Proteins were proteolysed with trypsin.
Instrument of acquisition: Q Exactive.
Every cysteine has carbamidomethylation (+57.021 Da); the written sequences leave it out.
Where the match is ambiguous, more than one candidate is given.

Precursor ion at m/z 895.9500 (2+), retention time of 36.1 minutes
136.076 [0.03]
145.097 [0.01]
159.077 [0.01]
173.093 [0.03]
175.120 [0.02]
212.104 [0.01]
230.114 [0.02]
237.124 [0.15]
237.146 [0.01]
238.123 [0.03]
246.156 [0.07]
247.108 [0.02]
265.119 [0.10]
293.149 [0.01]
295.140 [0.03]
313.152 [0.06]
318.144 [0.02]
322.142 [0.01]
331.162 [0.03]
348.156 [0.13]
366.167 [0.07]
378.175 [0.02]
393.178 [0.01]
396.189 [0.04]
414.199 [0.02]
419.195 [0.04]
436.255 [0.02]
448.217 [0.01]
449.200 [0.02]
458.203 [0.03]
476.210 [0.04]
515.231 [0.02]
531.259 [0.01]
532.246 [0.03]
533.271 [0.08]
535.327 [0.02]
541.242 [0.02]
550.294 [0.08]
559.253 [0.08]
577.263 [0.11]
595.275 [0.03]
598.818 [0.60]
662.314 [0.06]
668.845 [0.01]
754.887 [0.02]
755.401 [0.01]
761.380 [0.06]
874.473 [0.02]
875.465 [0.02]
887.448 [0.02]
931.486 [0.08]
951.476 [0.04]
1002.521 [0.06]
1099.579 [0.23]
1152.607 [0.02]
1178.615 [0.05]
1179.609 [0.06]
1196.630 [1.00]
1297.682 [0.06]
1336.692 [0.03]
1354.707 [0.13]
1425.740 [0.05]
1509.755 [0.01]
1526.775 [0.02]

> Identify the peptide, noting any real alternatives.
TYTAGTPPAGLVEGTEAR
Conf.: confident, 99%
Other candidates: none found

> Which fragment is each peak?
136.076 [immonium Y], 145.097 [int TA-CO], 159.077 [int GT], 173.093 [int TA], 175.120 [y1], 212.104 [int TAG-H2O], 230.114 [int TAG], 237.124 [a2], 246.156 [y2], 247.108 [b2-H2O], 265.119 [b2], 331.162 [int TAGT], 348.156 [b3-H2O], 366.167 [b3], 393.178 [int YTAG], 419.195 [b4-H2O], 436.255 [int PPAGL], 476.210 [b5-H2O], 533.271 [y5], 535.327 [int PPAGLV], 550.294 [y11^2], 577.263 [b6-H2O], 595.275 [b6], 598.818 [y12^2], 662.314 [y6], 668.845 [y14-H2O^2], 754.887 [y16-H2O^2], 761.380 [y7], 874.473 [y8], 887.448 [precursor-NH3^2], 931.486 [y9], 1002.521 [y10], 1099.579 [y11], 1178.615 [y12-H2O], 1179.609 [y12-NH3], 1196.630 [y12], 1297.682 [y13], 1336.692 [y14-H2O], 1354.707 [y14], 1425.740 [y15], 1509.755 [y16-NH3], 1526.775 [y16]

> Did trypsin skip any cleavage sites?
No missed sites.

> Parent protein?
SHSP domain-containing protein (FUG_LOCUS257723, A0A2H3G6S0, Gibberella zeae), residues 93 to 110.

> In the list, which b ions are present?
b2, b3 and b6.

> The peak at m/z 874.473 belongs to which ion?
m/z 874.473, ion y8, the last 8 residues (LVEGTEAR), charge 1+.